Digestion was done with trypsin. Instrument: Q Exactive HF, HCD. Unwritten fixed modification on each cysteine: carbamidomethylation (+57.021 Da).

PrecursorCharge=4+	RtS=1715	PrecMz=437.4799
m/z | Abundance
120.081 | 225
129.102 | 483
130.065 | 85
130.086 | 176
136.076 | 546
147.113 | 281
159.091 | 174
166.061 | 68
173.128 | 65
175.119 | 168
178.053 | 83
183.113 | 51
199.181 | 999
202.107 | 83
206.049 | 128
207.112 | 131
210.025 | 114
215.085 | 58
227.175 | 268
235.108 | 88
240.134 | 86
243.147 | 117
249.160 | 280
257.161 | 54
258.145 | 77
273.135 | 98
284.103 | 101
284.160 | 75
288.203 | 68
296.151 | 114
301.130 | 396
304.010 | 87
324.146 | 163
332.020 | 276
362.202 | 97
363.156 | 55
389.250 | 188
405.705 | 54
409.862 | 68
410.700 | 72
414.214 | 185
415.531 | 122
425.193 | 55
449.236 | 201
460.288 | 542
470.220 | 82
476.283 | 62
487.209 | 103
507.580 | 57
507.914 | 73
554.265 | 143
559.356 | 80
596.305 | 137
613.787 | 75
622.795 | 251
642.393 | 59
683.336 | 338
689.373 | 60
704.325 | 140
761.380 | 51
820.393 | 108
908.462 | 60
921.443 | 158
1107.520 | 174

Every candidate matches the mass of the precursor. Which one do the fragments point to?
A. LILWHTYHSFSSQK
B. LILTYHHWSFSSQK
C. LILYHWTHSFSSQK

Option C.

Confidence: confident, 99%
Marked peaks: 199.181 a2 | 136.076 imm Y | 129.102 y1-18 | 301.130 internal YH | 683.336 y6 | 147.113 y1 | 227.175 b2 | 622.795 y10^2+ | 120.081 imm F | 449.236 y4 | 414.214 internal LYH | 130.086 y1-17 | 1107.520 y9 | 159.091 imm W | 324.146 internal HW | 921.443 y8 | 554.265 y9^2+ | 704.325 y11^2+ | 596.305 y5 | 207.112 internal SF-28 | 415.531 y10^3+ | 296.151 internal HW-28 | 820.393 y7 | 487.209 internal YHW | 273.135 internal YH-28 | 362.202 y3 | 235.108 internal SF | 258.145 y2-17 | 613.787 y10-18^2+ | 507.914 y12^3+ isotope | 410.700 y7^2+ | 507.580 y12^3+ | 425.193 internal HWT | 257.161 y2-18